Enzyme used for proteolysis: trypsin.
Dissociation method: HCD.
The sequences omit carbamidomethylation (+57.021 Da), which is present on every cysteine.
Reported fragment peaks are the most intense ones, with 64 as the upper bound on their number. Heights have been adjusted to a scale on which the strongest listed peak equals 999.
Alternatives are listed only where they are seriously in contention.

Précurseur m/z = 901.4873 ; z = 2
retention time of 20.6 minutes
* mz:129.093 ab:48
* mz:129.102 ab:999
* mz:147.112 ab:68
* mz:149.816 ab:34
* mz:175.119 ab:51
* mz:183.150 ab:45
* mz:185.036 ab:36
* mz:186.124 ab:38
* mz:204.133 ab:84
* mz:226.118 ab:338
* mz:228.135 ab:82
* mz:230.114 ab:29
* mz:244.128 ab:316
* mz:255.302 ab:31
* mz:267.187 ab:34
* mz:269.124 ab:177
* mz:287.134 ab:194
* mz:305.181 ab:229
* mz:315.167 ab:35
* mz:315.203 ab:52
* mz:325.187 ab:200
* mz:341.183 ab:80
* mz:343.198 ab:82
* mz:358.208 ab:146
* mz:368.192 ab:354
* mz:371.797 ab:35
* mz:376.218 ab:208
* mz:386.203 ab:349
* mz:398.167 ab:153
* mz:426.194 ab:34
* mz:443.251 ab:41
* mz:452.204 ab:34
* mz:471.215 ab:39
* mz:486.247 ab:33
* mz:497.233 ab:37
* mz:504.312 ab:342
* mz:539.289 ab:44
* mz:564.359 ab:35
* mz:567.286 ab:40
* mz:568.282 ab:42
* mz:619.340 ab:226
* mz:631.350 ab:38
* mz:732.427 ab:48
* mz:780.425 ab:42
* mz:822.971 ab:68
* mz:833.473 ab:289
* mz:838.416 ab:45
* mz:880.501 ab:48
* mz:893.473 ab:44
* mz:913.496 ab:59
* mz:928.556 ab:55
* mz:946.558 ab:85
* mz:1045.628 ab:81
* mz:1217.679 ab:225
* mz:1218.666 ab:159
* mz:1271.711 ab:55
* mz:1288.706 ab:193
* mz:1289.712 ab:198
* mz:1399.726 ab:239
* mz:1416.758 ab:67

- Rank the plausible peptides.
  (+43.01)-DKVQAGDVITIDKATGK (99%)

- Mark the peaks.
  147.112 y1
204.133 y2
305.181 y3
376.218 y4
504.312 y5
619.340 y6
732.427 y7
833.473 y8
946.558 y9
1045.628 y10
1217.679 y12
1288.706 y13
1416.758 y14
287.134 b2
386.203 b3
129.102 y1-18
186.124 y2-18
928.556 y9-18
1399.726 y14-17
269.124 b2-18
368.192 b3-18
497.233 b4-17
567.286 b5-18
838.416 b8-18
358.208 a3
228.135 int VQ
230.114 int ATG
244.128 int DK
315.167 int DKA
443.251 int ITID
1289.712 y13 isotope

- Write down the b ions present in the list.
  b2 and b3.

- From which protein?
  RuvB-like 2 (RUVBL2, Q9Y230), residues 185 to 201.

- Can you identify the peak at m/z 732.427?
  The peak at m/z 732.427 is the ion y7, which here means the last 7 residues (IDKATGK), charge 1+.

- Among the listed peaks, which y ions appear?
  y1, y2, y3, y4, y5, y6, y7, y8, y9, y10, y12, y13 and y14.